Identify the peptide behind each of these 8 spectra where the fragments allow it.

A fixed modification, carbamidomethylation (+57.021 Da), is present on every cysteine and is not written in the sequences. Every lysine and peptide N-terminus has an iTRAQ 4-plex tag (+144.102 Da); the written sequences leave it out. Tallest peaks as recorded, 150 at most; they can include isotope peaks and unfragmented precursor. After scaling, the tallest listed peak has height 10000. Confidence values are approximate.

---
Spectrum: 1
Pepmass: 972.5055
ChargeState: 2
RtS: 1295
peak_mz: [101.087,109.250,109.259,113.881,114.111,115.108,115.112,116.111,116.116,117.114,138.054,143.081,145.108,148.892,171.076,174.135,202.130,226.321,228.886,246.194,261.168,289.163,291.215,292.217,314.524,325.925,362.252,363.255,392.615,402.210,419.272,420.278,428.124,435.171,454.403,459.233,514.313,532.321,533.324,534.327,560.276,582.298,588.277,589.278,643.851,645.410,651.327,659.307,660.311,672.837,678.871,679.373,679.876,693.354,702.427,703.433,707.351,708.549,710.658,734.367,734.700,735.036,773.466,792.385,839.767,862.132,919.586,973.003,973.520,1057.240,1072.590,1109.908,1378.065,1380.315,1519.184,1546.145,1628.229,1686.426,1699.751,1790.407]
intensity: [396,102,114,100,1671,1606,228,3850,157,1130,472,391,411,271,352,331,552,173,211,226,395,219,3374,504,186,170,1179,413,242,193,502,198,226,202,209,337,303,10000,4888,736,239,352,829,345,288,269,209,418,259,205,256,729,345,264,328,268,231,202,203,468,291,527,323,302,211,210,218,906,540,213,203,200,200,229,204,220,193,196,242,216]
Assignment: GSP(+15.99)GEAGRP(+15.99)GEAGLP(+15.99)GAK - likely
Precursor neutral mass: 1942.996 Da
Peak identities: tag reporter (114.111); tag reporter (115.108); tag reporter (115.112); tag reporter (116.111); tag reporter (116.116); tag reporter (117.114); internal P(+15.99)G-CO (143.081); cleaved tag (145.108); internal P(+15.99)G (171.076); a1 (174.135); b1 (202.130); a2 (261.168); b2 (289.163); y1 (291.215); y1 iso1 (292.217); y2 (362.252); y2 iso1 (363.255); b3 (402.210); y3 (419.272); y3 iso1 (420.278); b4 (459.233); y4-H2O (514.313); y4 (532.321); y4 iso1 (533.324); y4 iso2 (534.327); a5 (560.276); b5 (588.277); b5 iso1 (589.278); y5 (645.410); b6 (659.307); b6 iso1 (660.311); y13²⁺ (678.871); y6 (702.427); y6 iso1 (703.433); y7 (773.466)

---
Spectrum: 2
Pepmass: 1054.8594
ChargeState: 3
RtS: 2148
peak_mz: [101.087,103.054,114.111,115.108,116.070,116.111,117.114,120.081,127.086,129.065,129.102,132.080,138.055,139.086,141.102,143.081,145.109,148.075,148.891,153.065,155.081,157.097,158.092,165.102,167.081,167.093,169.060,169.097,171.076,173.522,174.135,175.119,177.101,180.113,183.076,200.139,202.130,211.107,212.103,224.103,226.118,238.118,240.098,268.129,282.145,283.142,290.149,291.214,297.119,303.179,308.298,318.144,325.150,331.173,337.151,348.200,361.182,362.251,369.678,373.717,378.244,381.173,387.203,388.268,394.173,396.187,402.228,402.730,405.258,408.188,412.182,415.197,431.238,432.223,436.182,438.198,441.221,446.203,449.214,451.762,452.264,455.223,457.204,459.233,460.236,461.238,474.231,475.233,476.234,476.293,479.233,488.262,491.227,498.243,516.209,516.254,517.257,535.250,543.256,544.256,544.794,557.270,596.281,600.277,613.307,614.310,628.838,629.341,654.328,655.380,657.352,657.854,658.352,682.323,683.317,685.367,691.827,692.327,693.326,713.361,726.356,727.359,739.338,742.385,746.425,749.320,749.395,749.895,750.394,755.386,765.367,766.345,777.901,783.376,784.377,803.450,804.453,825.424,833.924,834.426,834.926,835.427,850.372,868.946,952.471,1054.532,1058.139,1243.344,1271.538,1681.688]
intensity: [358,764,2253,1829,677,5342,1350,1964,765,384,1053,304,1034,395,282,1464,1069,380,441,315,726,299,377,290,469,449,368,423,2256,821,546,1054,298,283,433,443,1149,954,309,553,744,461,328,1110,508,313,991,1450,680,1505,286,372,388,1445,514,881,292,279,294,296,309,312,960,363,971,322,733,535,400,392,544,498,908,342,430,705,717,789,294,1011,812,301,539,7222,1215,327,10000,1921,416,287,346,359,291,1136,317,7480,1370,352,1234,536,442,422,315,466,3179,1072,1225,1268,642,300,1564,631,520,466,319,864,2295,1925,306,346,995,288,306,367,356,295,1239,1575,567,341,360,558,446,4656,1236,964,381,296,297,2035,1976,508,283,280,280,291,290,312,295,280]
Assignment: GEQGPP(+15.99)GPP(+15.99)GFQGLP(+15.99)GPSGPAGEVGKP(+15.99)GER - likely
Precursor neutral mass: 3161.556 Da
Peak identities: tag reporter (114.111); tag reporter (115.108); tag reporter (116.111); tag reporter (117.114); immonium F (120.081); internal GP-CO (127.086); internal AG (129.065); internal VG-CO (129.102); internal PA-CO (141.102); internal P(+15.99)G-CO (143.081); cleaved tag (145.109); internal GP (155.081); internal VG (157.097); y1-NH3 (158.092); internal PA (169.097); internal P(+15.99)G (171.076); a1 (174.135); y1 (175.119); b1 (202.130); internal PP(+15.99) (211.107); internal GPA (226.118); internal GPP(+15.99) (268.129); internal QGP (283.142); a2 (303.179); internal P(+15.99)GF (318.144); internal GPP(+15.99)G (325.150); b2 (331.173); y3 (361.182); y5²⁺ (373.717); internal QGPP(+15.99) (396.187); y6²⁺ (402.228); y6²⁺ iso1 (402.730); internal EQGP (412.182); internal PP(+15.99)GF (415.197); a3 (431.238); internal P(+15.99)GPP(+15.99)G (438.198); b3-H2O (441.221); internal P(+15.99)GFQ (446.203); y7²⁺ (451.762); y7²⁺ iso1 (452.264); y4-NH3 (457.204); b3 (459.233); b3 iso1 (460.236); b3 iso2 (461.238); y4 (474.231); y4 iso1 (475.233); y4 iso2 (476.234); a4 (488.262); b4-H2O (498.243); b4 (516.254); b4 iso1 (517.257); internal PP(+15.99)GPP(+15.99)G (535.250); internal PP(+15.99)GFQ (543.256); internal PP(+15.99)GFQ iso1 (544.256); y9²⁺ (544.794); b5-NH3 (596.281); internal PP(+15.99)GFQG (600.277); b5 (613.307); b5 iso1 (614.310); y11²⁺ (628.838); y11²⁺ iso1 (629.341); y12²⁺ (657.352); y12²⁺ iso1 (657.854); y12²⁺ iso2 (658.352); b6 (726.356); b6 iso1 (727.359); y5 (746.425); y14²⁺ (749.395); y14²⁺ iso1 (749.895); y14²⁺ iso2 (750.394); a7 (755.386); b7-H2O (765.367); b7-NH3 (766.345); y15²⁺ (777.901); b7 (783.376); b7 iso1 (784.377); y6 (803.450); y6 iso1 (804.453); y16-H2O²⁺ (825.424); y16²⁺ (834.426); y16²⁺ iso1 (834.926); y16²⁺ iso2 (835.427)

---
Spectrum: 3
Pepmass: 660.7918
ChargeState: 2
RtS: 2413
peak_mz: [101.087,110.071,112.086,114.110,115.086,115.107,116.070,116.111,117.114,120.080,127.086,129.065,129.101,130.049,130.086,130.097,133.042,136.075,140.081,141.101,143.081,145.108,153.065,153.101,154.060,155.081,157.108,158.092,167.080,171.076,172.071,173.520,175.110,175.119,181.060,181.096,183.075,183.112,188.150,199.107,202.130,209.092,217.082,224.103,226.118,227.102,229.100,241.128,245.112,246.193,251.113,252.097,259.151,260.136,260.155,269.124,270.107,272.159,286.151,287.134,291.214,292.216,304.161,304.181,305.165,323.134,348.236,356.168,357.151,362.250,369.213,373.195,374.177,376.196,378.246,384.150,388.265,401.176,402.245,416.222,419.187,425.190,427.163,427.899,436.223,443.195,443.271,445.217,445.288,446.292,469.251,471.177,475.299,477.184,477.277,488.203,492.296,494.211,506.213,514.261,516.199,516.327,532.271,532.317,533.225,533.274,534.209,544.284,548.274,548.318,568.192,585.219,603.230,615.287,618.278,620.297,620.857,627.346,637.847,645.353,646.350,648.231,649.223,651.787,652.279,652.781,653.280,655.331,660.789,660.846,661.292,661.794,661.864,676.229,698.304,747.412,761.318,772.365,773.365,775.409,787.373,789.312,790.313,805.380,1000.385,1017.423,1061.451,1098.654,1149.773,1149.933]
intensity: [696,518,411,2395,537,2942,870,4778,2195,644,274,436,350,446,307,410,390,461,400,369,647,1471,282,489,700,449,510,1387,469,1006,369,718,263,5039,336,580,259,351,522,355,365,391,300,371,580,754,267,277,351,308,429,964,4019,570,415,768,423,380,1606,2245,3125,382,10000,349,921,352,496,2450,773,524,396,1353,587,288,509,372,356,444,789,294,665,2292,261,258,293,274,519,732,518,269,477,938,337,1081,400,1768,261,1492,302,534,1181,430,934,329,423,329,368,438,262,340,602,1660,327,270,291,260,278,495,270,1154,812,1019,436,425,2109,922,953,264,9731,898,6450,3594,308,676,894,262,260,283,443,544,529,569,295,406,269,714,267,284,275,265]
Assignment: D(-18.01)NCCILDER - likely
Precursor neutral mass: 1319.569 Da
Peak identities: immonium R-NH3 (112.086); tag reporter (114.110); tag reporter (115.107); tag reporter (116.111); tag reporter (117.114); immonium C(cam) (133.042); cleaved tag (145.108); y1-H2O (157.108); y1-NH3 (158.092); y1 (175.119); y2-H2O (286.151); y2-NH3 (287.134); y2 (304.161); y2 iso1 (305.165); b2 (356.168); y3-H2O (401.176); y3 (419.187); a3 (488.203); y4-H2O (514.261); b3 (516.199); y4 (532.271); y4 iso1 (533.274); y5-H2O (627.346); y5 (645.353); a4 (648.231); parent-H2O²⁺ (651.787); parent-NH3²⁺ (652.279); parent-NH3²⁺ iso1 (652.781); parent-NH3²⁺ iso2 (653.280); parent²⁺ (660.789); parent²⁺ iso1 (661.292); parent²⁺ iso2 (661.794); b4 (676.229); a5 (761.318); y6-H2O (787.373); b5 (789.312); b5 iso1 (790.313); y6 (805.380); b7 (1017.423); y8-H2O (1061.451)

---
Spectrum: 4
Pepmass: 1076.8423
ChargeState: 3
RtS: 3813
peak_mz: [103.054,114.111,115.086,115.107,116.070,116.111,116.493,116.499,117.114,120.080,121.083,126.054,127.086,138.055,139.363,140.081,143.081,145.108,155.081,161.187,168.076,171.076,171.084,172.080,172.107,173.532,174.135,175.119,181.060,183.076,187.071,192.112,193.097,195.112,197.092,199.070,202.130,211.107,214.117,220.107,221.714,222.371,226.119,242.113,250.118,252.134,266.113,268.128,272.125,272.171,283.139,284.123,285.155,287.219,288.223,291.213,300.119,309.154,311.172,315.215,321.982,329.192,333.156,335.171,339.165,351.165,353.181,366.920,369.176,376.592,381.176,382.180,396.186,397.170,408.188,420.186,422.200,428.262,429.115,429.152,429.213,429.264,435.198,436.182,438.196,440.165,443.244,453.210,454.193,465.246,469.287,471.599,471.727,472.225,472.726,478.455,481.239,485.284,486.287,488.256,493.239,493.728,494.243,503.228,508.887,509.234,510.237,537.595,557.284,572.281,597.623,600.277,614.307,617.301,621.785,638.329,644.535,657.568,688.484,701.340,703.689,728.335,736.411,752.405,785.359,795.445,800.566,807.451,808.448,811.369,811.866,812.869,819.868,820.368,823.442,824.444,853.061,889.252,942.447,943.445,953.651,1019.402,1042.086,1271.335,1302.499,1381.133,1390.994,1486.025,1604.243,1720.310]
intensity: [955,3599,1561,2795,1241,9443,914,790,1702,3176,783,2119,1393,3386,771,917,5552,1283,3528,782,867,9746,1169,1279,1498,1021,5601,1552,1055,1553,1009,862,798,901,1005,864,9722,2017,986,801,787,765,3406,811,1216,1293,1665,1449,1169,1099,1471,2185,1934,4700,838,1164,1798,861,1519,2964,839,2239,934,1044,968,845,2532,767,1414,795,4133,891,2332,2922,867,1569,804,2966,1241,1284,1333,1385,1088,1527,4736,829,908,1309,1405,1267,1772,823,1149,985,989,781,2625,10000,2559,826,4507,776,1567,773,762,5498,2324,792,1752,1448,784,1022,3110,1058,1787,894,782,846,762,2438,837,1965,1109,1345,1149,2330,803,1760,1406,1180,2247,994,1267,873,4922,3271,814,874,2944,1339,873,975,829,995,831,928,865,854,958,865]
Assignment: GLP(+15.99)GP(+15.99)PGAP(+15.99)GPQGFQGPPGEP(+15.99)GEP(+15.99)GASGPMGPR - long shot or GLP(+15.99)GP(+15.99)PGAP(+15.99)GPQGFQGPP(+15.99)GEPGEP(+15.99)GASGPMGPR - long shot or GLP(+15.99)GPP(+15.99)GAP(+15.99)GPQGFQGP(+15.99)PGEPGEP(+15.99)GASGPMGPR - long shot
Precursor neutral mass: 3227.505 Da
Peak identities for the leading candidate: tag reporter (114.111); tag reporter (115.107); tag reporter (116.111); tag reporter (117.114); immonium F (120.080); immonium F iso1 (121.083); cleaved tag (145.108); a1 (174.135); y1 (175.119); b1 (202.130); internal PGA (226.119); internal GAP(+15.99) (242.113); internal GPP (252.134); internal GP(+15.99)P (268.128); y2 (272.171); internal GPQ (283.139); internal P(+15.99)GP(+15.99) (284.123); a2 (287.219); a2 iso1 (288.223); internal GEP(+15.99) (300.119); internal GPPG (309.154); b2 (315.215); y3 (329.192); internal QGF (333.156); internal P(+15.99)PGA (339.165); internal P(+15.99)GP(+15.99)P (381.176); internal P(+15.99)GP(+15.99)P iso1 (382.180); internal P(+15.99)GPQ (396.186); internal PGEP(+15.99) (397.170); b3 (428.262); internal P(+15.99)GP(+15.99)PG (438.196); internal P(+15.99)GPQG (453.210); internal PGEP(+15.99)G (454.193); y10²⁺ (471.727); y10²⁺ iso1 (472.225); y10²⁺ iso2 (472.726); b4 (485.284); b4 iso1 (486.287); internal PGAP(+15.99)GP (493.239); internal PGAP(+15.99)GP iso1 (494.243); internal P(+15.99)GP(+15.99)PGA (509.234); internal P(+15.99)GP(+15.99)PGA iso1 (510.237); y5 (557.284); internal P(+15.99)GPQGF (600.277); y6 (614.307); y7 (701.340); b7 (752.405); a8 (795.445); y17²⁺ (811.369); y17²⁺ iso1 (811.866); b8 (823.442); b8 iso1 (824.444); y10 (942.447); y10 iso1 (943.445)

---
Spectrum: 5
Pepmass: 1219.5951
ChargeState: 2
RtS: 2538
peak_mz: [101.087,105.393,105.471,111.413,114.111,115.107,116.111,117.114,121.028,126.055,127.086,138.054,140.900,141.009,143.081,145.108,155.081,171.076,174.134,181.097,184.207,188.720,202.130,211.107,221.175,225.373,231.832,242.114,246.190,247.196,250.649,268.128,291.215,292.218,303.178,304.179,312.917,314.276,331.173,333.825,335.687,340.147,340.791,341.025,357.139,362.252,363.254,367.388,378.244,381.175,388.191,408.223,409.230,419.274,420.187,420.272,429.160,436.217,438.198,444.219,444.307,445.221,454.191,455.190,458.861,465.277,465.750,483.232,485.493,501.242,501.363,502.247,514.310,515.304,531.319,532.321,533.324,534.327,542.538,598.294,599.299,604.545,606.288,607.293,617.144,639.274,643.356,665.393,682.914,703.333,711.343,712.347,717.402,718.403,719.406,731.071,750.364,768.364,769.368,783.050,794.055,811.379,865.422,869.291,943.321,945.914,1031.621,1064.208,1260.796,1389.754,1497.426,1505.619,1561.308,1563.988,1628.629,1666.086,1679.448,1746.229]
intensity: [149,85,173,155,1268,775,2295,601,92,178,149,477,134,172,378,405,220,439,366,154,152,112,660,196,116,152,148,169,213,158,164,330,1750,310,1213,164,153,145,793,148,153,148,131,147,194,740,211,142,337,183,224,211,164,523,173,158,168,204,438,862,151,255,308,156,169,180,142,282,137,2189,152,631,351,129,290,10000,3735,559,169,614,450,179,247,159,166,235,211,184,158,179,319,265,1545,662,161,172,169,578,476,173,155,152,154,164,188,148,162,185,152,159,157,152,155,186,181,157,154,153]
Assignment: GEP(+15.99)GPP(+15.99)GPAGFAGPP(+15.99)GADGQP(+15.99)GAK - likely
Precursor neutral mass: 2437.176 Da
Peak identities: tag reporter (114.111); tag reporter (115.107); tag reporter (116.111); tag reporter (117.114); internal GP-CO (127.086); internal P(+15.99)G-CO (143.081); cleaved tag (145.108); internal GP (155.081); internal P(+15.99)G (171.076); a1 (174.134); b1 (202.130); internal PP(+15.99) (211.107); internal QP(+15.99) (242.114); internal P(+15.99)GP (268.128); y1 (291.215); y1 iso1 (292.218); a2 (303.178); a2 iso1 (304.179); b2 (331.173); internal P(+15.99)GAD (357.139); y2 (362.252); y2 iso1 (363.254); internal P(+15.99)GPP(+15.99) (381.175); y3 (419.274); internal PP(+15.99)GPA (436.217); internal P(+15.99)GPP(+15.99)G (438.198); b3 (444.219); b3 iso1 (445.221); internal PP(+15.99)GAD (454.191); internal PP(+15.99)GAD iso1 (455.190); b4-H2O (483.232); b4 (501.242); b4 iso1 (502.247); y4-H2O (514.310); y4 (532.321); y4 iso1 (533.324); y4 iso2 (534.327); b5 (598.294); b5 iso1 (599.299); y5-NH3 (643.356); b6 (711.343); b6 iso1 (712.347); y6 (717.402); y6 iso1 (718.403); y6 iso2 (719.406); b7 (768.364); b7 iso1 (769.368); b8 (865.422)

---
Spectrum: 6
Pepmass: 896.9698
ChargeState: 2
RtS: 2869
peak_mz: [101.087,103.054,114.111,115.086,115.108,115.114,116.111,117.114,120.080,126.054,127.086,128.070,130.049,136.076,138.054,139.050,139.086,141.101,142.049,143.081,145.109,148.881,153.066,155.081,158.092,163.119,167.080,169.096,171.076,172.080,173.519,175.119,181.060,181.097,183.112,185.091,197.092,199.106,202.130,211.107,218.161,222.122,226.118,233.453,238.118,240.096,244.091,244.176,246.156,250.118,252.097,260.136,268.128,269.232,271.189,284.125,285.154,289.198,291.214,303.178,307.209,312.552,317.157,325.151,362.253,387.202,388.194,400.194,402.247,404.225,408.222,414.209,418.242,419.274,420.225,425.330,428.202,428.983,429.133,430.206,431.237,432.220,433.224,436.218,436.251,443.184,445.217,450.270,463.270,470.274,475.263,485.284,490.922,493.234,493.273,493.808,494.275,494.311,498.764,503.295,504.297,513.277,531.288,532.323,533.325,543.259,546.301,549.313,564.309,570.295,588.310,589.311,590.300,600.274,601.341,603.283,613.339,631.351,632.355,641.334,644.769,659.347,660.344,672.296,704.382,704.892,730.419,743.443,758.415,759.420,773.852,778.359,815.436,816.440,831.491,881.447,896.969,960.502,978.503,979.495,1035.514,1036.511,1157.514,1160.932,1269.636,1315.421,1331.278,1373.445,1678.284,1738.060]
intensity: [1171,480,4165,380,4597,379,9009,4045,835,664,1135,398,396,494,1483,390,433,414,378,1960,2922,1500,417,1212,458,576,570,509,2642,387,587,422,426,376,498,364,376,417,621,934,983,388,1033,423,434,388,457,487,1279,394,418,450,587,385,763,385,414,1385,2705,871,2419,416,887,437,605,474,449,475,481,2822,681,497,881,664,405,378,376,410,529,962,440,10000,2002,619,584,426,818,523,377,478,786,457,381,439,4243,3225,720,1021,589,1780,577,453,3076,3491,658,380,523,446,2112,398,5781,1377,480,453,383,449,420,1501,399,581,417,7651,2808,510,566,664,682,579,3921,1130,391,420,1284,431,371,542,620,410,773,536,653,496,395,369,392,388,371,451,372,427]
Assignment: unidentified
Precursor neutral mass: 1791.925 Da

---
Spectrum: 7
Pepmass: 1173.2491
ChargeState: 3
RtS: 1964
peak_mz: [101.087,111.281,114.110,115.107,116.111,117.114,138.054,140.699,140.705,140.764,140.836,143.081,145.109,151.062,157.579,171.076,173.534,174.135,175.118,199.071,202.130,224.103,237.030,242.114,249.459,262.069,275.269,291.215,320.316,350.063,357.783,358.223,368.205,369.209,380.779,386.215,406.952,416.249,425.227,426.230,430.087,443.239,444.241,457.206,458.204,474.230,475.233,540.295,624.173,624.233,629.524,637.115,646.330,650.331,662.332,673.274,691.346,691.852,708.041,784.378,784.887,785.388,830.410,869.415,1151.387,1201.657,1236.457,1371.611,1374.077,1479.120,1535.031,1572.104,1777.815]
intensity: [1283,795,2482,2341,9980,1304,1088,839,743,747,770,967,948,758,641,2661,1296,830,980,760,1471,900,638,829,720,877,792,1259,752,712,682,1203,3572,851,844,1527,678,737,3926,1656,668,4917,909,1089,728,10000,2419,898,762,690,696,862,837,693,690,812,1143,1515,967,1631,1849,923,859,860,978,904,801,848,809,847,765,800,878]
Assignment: GPSGPP(+15.99)GP(+15.99)DGNKGEP(+15.99)GVVGAVGTAGPSGPSGLP(+15.99)GER - long shot or GPSGP(+15.99)P(+15.99)GPDGNKGEP(+15.99)GVVGAVGTAGPSGPSGLP(+15.99)GER - long shot
Precursor neutral mass: 3516.725 Da
Peak identities for the leading candidate: tag reporter (114.110); tag reporter (115.107); tag reporter (116.111); tag reporter (117.114); internal P(+15.99)G-CO (143.081); cleaved tag (145.109); internal P(+15.99)G (171.076); a1 (174.135); y1 (175.118); b1 (202.130); internal PSG-H2O (224.103); internal PSG (242.114); a3 (358.223); b3-H2O (368.205); internal P(+15.99)GVV (369.209); b3 (386.215); b4-H2O (425.227); internal P(+15.99)GVVG (426.230); b4 (443.239); b4 iso1 (444.241); y4-NH3 (457.206); y4 (474.230); y4 iso1 (475.233); b5 (540.295); b12²⁺ (691.346); b12²⁺ iso1 (691.852); b14²⁺ (784.378); b14²⁺ iso1 (784.887); b14²⁺ iso2 (785.388); b16²⁺ (869.415)

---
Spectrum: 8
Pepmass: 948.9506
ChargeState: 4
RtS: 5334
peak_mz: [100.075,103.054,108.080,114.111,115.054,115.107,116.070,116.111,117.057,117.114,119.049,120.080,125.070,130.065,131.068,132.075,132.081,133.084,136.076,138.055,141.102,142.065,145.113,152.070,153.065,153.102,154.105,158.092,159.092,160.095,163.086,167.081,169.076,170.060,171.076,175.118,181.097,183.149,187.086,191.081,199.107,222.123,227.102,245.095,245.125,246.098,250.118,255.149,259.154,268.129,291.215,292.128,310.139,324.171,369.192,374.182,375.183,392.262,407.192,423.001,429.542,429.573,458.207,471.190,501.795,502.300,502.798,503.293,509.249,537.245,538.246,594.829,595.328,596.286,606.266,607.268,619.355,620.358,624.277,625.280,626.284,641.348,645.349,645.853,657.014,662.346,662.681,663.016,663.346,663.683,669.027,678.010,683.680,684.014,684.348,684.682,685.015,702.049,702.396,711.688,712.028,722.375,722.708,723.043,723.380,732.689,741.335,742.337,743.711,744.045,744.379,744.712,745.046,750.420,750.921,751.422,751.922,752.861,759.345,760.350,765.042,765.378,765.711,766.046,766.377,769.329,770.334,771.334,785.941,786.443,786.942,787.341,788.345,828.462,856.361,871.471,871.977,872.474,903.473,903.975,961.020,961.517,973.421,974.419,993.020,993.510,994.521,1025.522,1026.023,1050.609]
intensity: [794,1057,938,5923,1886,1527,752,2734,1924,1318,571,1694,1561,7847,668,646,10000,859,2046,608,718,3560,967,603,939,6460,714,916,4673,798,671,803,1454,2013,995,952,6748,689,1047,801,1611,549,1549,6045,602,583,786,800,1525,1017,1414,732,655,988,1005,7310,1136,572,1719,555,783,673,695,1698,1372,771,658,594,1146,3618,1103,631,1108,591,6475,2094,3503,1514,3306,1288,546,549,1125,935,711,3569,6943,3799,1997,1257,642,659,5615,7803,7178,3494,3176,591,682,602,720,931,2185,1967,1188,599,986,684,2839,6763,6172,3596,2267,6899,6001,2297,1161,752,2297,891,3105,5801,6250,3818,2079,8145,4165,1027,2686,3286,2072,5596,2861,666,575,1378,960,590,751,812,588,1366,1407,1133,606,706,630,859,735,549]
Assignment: unidentified
Precursor neutral mass: 3791.773 Da

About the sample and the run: The sample was taken from Homo sapiens. The study examines the proteomic basis of intracranial aneurysm formation, rupture and subsequent cerebral vasospasm. Pooled brain vessel tissue and serum from three patient subgroups with intracranial aneurysm and a control group without cerebrovascular disorder were compared by iTRAQ labelling, with each run holding all four groups. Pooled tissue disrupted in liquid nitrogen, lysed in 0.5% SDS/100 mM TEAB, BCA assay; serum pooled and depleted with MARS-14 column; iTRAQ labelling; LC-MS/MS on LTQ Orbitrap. Conditions of this sample: material: brain vessel tissue; groups in itraq mix: control and three intracranial aneurysm subgroups (pooled). Digestion: trypsin. Instrument: LTQ Orbitrap (fragmentation by HCD).